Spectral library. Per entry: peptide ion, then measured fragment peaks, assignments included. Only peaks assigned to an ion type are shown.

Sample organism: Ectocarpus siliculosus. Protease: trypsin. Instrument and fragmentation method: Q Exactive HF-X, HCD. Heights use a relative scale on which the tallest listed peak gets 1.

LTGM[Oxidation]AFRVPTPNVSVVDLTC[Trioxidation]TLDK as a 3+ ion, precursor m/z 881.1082
187.108   0.10 <int(VS)> / 187.144   0.21 <a2> / 212.103   0.39 <int(PN)> / 215.139   0.17 <b2> / 254.150   0.20 <b3-H2O> / 262.140   0.63 <y2> / 311.171   0.25 <int(PNV)> / 375.224   1.00 <y3>
419.195   0.09 <b4> / 459.242   0.43 <y4-NH3> / 476.271   0.58 <y4> / 627.265   0.45 <y5> / 651.343   0.15 <b12 2+> / 700.871   0.21 <b13 2+> / 728.307   0.26 <y6> / 735.387   0.25 <b14-H2O 2+>
744.390   0.13 <b14 2+> / 785.414   0.10 <b15-NH3 2+> / 793.408   0.15 <b7> / 841.394   0.16 <y7> / 892.473   0.52 <b8> / 956.419   0.32 <y8> / 1026.578   0.14 <b10-CH4SO> / 1055.491   0.33 <y9>
1072.570   0.11 <b10-H2O> / 1090.572   0.66 <b10> / 1241.600   0.13 <y11> / 1301.661   0.12 <b12>
Confidence: 90%